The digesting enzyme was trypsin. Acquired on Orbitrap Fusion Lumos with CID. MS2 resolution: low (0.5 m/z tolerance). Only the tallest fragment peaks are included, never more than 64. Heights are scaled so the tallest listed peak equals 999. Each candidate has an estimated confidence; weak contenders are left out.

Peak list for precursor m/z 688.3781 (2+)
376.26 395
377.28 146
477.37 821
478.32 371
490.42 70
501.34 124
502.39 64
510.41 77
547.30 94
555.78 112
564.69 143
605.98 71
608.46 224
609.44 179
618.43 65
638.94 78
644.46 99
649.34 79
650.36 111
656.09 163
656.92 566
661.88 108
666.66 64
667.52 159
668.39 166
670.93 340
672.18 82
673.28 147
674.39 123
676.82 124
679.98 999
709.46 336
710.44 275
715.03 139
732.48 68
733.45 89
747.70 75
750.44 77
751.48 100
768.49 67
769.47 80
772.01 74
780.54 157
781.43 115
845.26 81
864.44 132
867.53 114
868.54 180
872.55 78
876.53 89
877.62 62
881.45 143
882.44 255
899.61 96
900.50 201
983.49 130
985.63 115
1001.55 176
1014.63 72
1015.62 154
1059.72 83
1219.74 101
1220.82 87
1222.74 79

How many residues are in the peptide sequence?
10 amino acid residues.

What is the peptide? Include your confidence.
TFLFSATMTK[TMT6plex]
How sure: firm, 99%
Runners-up: n/a

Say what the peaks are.
y2+ (477.37), y1+ (376.26), y4+ (709.46), y3+ (608.46), b6+ (667.52), y5+ (780.54), b8-H2O+ (881.45), y6+ (867.53), b8+ (899.61), b6-H2O+ (649.34), b7-H2O+ (750.44), y7+ (1014.63), b7+ (768.49)

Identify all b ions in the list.
b6, b7 and b8.

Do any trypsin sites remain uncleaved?
Missed sites: 0.

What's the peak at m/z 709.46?
The m/z 709.46 peak is y4+, meaning the last 4 residues (TMTK), charge 1+.